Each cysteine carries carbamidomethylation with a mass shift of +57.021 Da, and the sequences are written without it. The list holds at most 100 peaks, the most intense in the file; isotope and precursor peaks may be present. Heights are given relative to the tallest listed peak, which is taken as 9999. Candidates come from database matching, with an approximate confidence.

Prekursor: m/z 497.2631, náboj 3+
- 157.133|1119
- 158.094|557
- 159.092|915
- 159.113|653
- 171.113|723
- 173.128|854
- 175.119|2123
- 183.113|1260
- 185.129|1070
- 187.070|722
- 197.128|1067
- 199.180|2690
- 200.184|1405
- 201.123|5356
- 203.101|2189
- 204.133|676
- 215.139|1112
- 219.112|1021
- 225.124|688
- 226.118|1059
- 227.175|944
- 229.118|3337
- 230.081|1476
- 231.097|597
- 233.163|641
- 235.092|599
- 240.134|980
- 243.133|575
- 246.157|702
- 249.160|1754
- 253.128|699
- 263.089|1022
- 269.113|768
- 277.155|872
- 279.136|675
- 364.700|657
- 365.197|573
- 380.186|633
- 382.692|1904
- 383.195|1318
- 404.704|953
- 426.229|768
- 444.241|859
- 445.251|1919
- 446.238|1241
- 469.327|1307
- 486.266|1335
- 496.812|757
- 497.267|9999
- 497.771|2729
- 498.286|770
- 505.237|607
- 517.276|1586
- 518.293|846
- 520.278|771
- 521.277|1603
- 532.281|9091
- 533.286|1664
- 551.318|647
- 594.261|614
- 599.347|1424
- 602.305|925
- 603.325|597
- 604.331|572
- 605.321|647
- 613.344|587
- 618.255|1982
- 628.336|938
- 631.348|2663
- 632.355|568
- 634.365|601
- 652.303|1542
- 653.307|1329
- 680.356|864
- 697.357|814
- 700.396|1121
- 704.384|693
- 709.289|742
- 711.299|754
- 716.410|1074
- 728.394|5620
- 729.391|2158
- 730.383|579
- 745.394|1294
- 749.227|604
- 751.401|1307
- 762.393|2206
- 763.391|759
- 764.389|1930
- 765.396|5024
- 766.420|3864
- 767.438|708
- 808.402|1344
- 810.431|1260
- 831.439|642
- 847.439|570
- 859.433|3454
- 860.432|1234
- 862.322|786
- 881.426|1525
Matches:
1) LRSELEMVSGNVR (firm)
Mods: none
Elemental formula: C61H108N20O21S
Precursor mass error: -2.9 ppm
Intensity explained: 36%
Protein: Target of Myb protein 1 isoform X1 (Tom1, A0A9J7FQP2)
Location: 245-257
Species: Cricetulus griseus
Neutral mass: 1488.767 Da
Order not fixed by the main ion series: L1-E4, G10-V12
Fragment annotation: 158.094 [y1-17], 175.119 [y1], 364.700 [b6^2], 365.197 [b6^2 13C], 445.251 [y4], 486.266 [b4], 497.267 [prec^3], 532.281 [y5], 533.286 [y5 13C], 599.347 [b5], 613.344 [y6-18], 631.348 [y6], 632.355 [y6 13C], 700.396 [a6], 728.394 [b6], 729.391 [b6 13C], 745.394 [prec^2], 762.393 [y7], 763.391 [y7 13C], 831.439 [a7], 859.433 [b7], 860.432 [b7 13C]

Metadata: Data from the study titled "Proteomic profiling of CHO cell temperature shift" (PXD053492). The sample analysed here came from Cricetulus griseus. The sample: strain: CHO-K1 (monoclonal antibody producing); material: cells; medium: SFM-II; treatment: temperature shift to 31 °C. Digestion was done with trypsin. The instrument in this experiment was Orbitrap Eclipse; ions were fragmented by HCD.